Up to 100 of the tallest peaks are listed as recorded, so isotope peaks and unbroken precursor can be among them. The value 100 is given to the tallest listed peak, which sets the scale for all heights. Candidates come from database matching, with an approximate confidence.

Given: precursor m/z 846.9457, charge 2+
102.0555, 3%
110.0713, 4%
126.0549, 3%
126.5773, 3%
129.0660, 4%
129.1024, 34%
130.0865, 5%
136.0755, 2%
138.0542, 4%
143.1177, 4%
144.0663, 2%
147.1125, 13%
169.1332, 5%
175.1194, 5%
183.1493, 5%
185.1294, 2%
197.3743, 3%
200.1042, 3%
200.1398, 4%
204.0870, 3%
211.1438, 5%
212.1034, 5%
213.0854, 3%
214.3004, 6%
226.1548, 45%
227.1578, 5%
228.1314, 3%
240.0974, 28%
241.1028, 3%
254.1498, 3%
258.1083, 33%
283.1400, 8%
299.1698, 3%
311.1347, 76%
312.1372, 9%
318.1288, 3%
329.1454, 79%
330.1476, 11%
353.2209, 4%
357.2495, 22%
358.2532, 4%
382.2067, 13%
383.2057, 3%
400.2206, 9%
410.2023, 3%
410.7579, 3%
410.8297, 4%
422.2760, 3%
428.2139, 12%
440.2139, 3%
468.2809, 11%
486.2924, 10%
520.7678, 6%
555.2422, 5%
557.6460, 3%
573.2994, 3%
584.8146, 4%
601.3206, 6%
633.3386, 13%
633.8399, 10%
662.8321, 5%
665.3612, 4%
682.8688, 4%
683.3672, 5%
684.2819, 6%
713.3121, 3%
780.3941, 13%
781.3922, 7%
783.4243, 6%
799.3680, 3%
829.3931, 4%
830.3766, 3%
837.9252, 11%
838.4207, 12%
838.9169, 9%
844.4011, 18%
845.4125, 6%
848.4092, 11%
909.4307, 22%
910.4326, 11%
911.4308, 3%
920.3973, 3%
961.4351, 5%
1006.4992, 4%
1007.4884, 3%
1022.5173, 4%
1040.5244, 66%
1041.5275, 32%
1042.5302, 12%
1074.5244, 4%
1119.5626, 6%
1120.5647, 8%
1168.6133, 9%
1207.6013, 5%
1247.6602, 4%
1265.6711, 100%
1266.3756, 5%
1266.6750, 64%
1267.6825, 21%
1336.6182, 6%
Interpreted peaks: -
Peptide: no reliable match
Neutral mass: 1691.877 Da

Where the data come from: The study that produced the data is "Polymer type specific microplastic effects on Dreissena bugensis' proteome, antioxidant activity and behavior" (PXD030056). The sample comes from Dreissena rostriformis bugensis. Recorded for this sample: material: digestive gland. The digestion used trypsin. Mass spectrometer used: Q Exactive HF-X.